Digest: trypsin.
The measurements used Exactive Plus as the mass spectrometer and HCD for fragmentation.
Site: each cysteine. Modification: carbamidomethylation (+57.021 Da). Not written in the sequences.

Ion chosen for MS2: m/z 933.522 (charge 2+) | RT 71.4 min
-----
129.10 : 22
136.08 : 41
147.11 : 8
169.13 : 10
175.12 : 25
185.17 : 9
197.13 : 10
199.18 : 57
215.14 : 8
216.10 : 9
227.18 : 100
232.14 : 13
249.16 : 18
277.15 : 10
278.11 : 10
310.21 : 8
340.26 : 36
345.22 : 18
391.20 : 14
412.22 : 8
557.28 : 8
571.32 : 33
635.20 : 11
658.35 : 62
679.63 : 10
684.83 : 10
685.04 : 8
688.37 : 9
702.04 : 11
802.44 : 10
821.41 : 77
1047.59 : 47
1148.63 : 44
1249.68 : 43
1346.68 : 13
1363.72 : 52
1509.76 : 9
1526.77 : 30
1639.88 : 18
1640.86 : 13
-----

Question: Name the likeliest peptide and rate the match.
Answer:
1) LILYNTTILYSPELGR (secure)

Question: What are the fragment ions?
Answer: {"imm(Y)": 136.08, "y1": 175.12, "TI-H2O internal": 197.13, "a2": 199.18, "TI internal": 215.14, "NT internal": 216.10, "b2": 227.18, "y2": 232.14, "LY-CO internal": 249.16, "LY internal": 277.15, "YN internal": 278.11, "b3": 340.26, "y3": 345.22, "LYN internal": 391.20, "y5": 571.32, "y6": 658.35, "b7-NH3": 802.44, "y7": 821.41, "y9": 1047.59, "y10": 1148.63, "y11": 1249.68, "y12-NH3": 1346.68, "y12": 1363.72, "y13-NH3": 1509.76, "y13": 1526.77, "y14": 1639.88}